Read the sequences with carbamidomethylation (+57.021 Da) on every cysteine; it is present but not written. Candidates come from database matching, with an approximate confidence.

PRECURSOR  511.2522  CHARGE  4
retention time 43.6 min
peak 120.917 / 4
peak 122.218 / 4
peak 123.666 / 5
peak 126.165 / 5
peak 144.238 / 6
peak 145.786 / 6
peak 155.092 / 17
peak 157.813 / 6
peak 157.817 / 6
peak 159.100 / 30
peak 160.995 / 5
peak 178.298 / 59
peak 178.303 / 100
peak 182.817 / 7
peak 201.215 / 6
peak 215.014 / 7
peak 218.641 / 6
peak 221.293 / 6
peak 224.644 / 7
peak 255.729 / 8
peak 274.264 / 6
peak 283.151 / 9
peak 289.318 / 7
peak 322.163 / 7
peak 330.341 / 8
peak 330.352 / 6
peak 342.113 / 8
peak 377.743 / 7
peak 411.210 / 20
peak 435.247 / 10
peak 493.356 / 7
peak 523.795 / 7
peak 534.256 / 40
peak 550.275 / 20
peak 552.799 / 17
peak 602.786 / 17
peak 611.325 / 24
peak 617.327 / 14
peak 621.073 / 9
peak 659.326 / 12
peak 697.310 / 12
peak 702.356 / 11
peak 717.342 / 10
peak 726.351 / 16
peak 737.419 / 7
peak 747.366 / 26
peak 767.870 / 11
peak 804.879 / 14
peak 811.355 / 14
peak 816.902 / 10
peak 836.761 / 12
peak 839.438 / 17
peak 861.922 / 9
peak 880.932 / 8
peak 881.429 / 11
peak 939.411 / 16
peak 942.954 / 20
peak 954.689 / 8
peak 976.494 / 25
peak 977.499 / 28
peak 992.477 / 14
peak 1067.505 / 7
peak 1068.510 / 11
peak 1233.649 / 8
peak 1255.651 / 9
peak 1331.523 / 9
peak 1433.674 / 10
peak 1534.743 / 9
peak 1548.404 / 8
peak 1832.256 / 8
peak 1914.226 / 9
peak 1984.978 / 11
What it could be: {"HQQLSDLHKQNM(ox)DIYR": 0.99}
Mods: oxidation on M12 | Elemental formula: C86H136N28O28S | Matched intensity: 49% | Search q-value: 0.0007 | Protein: RNA-binding protein 5 (RBM5, P52756) | Species: Homo sapiens | Measured neutral mass: 2040.980 Da | Order taken from the database: L4-S5
Interpreted peaks: z8++ 534.256, z1 159.100, c8 isotope 977.499, c12++ 747.366, c8 976.494, c5 611.325, z4 550.275, c3 411.210, c15++ 942.954, c1 155.092, c9++ 552.799, z9++ 602.786, c7 839.438, z7 939.411, c6 726.351, z6 811.355, c13++ 804.879, z10++ 659.326, z5 697.310, z8+H 1068.510, z14++ isotope 881.429, z11+H 1433.674, z3 435.247, z13++ 816.902, c2 283.151, z14++ 880.932, z8 1067.505, z2 322.163

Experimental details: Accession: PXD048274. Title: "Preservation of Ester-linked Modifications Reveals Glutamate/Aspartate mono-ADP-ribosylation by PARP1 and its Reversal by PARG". The origin of the sample is Homo sapiens. HPF1KO U2OS cells, 2 mM H2O2 10 min; whole cell or nuclear soluble lysate; acidic Arg-C Ultra digestion (pH 5, 3 h); anti-mono-ADPr peptide IP; Orbitrap Fusion Lumos with FAIMS, adenine-ion-triggered HCD or ETD fragmentation. Sample conditions: strain: U2OS; material: cells; genotype: HPF1 knockout; treatment: hydrogen peroxide; dose: 2 mM; time: 10 min; extract: whole cell lysate, mono-ADP-ribose peptide enrichment. Protease: trypsin. Spectra from Orbitrap Fusion Lumos, fragmentation method ETD.